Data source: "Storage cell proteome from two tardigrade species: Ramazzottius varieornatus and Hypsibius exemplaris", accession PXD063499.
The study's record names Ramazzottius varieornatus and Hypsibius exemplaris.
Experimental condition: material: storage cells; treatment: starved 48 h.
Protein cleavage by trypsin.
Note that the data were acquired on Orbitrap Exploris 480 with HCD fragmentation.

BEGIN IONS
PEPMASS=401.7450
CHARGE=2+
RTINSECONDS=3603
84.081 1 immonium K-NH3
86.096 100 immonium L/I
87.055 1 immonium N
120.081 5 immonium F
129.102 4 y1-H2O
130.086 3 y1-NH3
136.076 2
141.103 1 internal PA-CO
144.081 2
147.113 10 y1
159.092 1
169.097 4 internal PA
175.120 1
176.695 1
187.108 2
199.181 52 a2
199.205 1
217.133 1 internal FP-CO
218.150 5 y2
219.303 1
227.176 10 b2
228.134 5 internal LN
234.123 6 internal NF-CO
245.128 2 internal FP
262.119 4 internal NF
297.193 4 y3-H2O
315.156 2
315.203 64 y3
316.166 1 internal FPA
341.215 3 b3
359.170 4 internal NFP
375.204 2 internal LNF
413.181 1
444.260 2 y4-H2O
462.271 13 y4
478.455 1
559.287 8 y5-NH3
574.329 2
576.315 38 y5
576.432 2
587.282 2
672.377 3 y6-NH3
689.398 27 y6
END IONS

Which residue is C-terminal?
Lysine (K)

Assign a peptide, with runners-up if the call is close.
LLNFPAK
Chance of being right: 0.99
Not ruled out: nothing close

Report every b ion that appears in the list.
b2 and b3.